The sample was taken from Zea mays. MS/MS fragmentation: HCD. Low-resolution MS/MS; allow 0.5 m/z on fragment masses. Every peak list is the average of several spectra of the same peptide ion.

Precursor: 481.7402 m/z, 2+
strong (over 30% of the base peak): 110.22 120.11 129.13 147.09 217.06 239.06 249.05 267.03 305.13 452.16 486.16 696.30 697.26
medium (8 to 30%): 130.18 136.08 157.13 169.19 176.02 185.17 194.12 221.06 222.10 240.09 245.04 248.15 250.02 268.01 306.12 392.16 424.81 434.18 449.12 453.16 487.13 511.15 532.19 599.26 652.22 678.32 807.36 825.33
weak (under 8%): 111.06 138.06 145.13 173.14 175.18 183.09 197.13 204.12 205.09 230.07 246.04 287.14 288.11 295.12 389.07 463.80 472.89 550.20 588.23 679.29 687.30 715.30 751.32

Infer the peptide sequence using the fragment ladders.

The neutral mass of the precursor (m/z 481.7402, 2+) is 961.466 Da.

y ladder, read from the C-terminal end, beginning with water plus a proton (19.018):
y1 147.09: +128.07 = K/Q
y2 248.15: +101.06 = T
y3 305.13: +56.98 = G
y4 452.16: +147.03 = F
y5 599.26: +147.10 = F
y6 696.30: +97.04 = P
y7 825.33: +129.03 = E
Subtract the last y ion from the whole peptide (MH+): 137.14 = H

Stepping through the b ions from the N-terminus, beginning from a proton (1.007):
b2 267.03: +266.02 = a gap that could be C + Y, or E + H
b4 511.15: +244.12 = a gap that could be D + E, or F + P, or L/I + M, or M(+15.99) + P
b6 715.30: +204.15 = a gap that could be C + T, or F + G, or G + M(+15.99)
What remains between the final b ion and the whole peptide (MH+, less water)? 229.16 = a gap that could be D + N, or K/Q + T

Calculated mass 961.466 Da; matched peptide HEPFFGTK. The masses do not tell K from Q, so that choice is not read from the ladders.

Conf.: very high
Matched peaks: 267.03: b2, 696.30: y6, 239.06: a2, 249.05: b2-H2O, 452.16: y4, 129.13: y1-H2O, 120.11: immonium F, 305.13: y3, 697.26: y6+i, 147.09: y1, 248.15: y2, 599.26: y5, 807.36: y7-H2O, 511.15: b4, 678.32: y6-H2O, 825.33: y7, 434.18: y4-H2O, 453.16: y4+i, 715.30: b6, 287.14: y3-H2O, 687.30: a6, 230.07: y2-H2O